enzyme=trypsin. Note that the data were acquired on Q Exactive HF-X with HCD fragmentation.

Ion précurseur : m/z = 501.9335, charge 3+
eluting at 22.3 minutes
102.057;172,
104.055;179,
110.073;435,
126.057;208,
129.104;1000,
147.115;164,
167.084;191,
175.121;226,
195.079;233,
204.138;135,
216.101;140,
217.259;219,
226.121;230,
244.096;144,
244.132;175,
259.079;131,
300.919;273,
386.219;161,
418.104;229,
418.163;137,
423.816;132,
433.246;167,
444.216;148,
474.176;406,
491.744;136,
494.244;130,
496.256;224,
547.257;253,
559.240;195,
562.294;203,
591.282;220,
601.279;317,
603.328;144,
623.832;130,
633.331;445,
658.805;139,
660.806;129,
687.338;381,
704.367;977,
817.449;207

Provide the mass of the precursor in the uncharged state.
Subtract 1.00728 from the m/z and multiply the result by 3: 1502.779 Da.

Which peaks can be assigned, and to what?
147.115 is y1; 433.246 is y4; 562.294 is y5; 633.331 is y6; 704.367 is y7; 817.449 is y8; 623.832 is y12^2; 444.216 is b4; 559.240 is b5; 687.338 is b6; 129.104 is y1-18; 496.256 is prec-17^3; 102.057 is immonium E

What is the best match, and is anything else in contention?
KEADDKIAAESQAK
Confidence: 0.99

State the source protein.
Putative host cell surface-exposed lipoprotein Ltp-like HTH region domain-containing protein (CKN69_11870, A0A7Z8G3E2, Carnobacterium divergens), residues 63 to 76.

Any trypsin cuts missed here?
Missed cleavages: 2; C-terminal to K1 and K6.

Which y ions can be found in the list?
y1, y4, y5, y6, y7, y8 and y12.

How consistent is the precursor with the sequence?
Computed m/z 501.9265, giving +14.0 ppm error.